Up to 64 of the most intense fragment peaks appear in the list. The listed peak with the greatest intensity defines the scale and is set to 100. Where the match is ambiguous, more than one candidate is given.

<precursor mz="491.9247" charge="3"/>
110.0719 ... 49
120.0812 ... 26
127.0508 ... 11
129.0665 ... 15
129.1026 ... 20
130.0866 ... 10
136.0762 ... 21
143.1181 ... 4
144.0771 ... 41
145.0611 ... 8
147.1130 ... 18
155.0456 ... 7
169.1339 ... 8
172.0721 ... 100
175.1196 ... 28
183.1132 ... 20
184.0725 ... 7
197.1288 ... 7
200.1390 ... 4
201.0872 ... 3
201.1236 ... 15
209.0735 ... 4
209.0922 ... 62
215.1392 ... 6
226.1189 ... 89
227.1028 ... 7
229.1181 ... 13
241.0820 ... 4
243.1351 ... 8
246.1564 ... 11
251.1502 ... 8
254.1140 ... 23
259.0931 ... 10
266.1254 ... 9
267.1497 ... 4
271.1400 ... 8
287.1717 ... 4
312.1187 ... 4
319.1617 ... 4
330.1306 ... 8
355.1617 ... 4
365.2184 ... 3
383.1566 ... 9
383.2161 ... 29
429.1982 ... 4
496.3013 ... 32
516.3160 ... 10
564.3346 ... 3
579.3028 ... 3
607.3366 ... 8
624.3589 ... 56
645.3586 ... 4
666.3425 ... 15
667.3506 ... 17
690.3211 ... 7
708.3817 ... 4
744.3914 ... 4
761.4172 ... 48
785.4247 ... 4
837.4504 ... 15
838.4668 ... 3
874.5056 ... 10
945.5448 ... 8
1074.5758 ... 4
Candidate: [+43.0058]-QVEEALHQLHAR
Match probability: 99%
PTMs: carbamylation on the N-terminus
Chemical formula: C62H100N22O20
Share of listed intensity explained: 54%
Bond coverage: 11 of 11
From protein: 26S proteasome non-ATPase regulatory subunit 9 (PSMD9, O00233)
Measured neutral mass: 1472.752 Da
What each peak is:
172.07 → b1+
624.36 → y5+
110.07 → immonium H
761.42 → y6+
144.08 → a1+
496.30 → y4+
383.22 → y3+
175.12 → y1+
254.11 → b2-NH3+
201.12 → int(VE-CO)
229.12 → int(VE)
246.16 → y2+
874.51 → y7+
259.09 → int(EE)
383.16 → b3-NH3+
266.13 → int(HQ)
271.14 → b2+
607.34 → y5-NH3+
945.54 → y8+
330.13 → int(EEA)
251.15 → int(LH)
744.39 → y6-NH3+
312.12 → int(EEA-H2O)
241.08 → int(EE-H2O)
429.20 → int(VEEA)
1074.58 → y9+
201.09 → int(EA)

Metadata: The sample is from Homo sapiens. Conditions of this sample: strain: HEK293T; material: cells; method: Q Exactive, data-dependent MS/MS. Proteins were cut into peptides with trypsin. Fragmented using HCD.